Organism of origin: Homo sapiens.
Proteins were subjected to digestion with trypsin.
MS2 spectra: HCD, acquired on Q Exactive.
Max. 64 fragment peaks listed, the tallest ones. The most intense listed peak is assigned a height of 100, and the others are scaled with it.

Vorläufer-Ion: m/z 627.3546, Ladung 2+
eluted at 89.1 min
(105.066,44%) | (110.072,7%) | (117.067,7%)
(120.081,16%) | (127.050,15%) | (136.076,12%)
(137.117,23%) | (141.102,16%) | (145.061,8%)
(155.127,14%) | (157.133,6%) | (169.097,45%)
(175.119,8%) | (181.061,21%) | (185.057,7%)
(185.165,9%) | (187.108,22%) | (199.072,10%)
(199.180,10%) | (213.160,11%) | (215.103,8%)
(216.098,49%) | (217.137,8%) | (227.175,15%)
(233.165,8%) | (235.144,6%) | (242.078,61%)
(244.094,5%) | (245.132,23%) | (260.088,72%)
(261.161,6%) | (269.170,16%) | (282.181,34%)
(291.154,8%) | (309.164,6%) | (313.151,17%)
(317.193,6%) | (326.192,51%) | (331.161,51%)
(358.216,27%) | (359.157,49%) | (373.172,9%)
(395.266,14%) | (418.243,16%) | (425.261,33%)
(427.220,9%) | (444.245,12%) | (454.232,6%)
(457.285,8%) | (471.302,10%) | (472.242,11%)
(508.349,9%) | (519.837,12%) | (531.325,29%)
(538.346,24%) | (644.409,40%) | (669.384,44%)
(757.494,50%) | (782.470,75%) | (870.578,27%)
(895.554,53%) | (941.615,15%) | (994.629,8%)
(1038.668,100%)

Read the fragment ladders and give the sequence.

The precursor ion (m/z 627.3546, charge 2+) has a neutral mass of 1252.695 Da.

Beginning at water plus a proton (19.018), read the y ions from the C-terminus:
y1 155.127: +136.109 = K(+8.01)
y2 269.170: +114.043 = N
y3 326.192: +57.022 = G
y4 425.261: +99.069 = V
y5 538.346: +113.085 = L/I
y6 669.384: +131.038 = M
y7 782.470: +113.086 = L/I
y8 895.554: +113.084 = L/I
y9 994.629: +99.075 = V
What remains between the final y ion and the whole peptide (MH+)? 259.07 = an unassigned stretch

b ladder, read from the N-terminal end, beginning with a proton (1.007):
b2 145.061: +144.054 = a gap (could be G + S, in either order)
b3 260.088: +115.027 = D
b4 359.157: +99.069 = V
b5 472.242: +113.085 = L/I

These steps get as far as <144.054>DVLLMLVGNK(+8), leaving the gaps open. L is written for L/I.

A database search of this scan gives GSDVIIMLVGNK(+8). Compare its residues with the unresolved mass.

Gap 144.054 -> GS (144.053)
Total: 1252.694 Da calculated, 1252.695 Da from the precursor.

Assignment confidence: firm
What each peak is: 155.127 = y1, 269.170 = y2, 326.192 = y3, 425.261 = y4, 538.346 = y5, 669.384 = y6, 782.470 = y7, 895.554 = y8, 994.629 = y9, 145.061 = b2, 260.088 = b3, 359.157 = b4, 472.242 = b5, 137.117 = y1-18, 309.164 = y3-17, 127.050 = b2-18, 242.078 = b3-18, 454.232 = b5-18, 117.067 = a2, 331.161 = a4, 444.245 = a5, 358.216 = int IIM, 457.285 = int VIIM, 471.302 = int IIML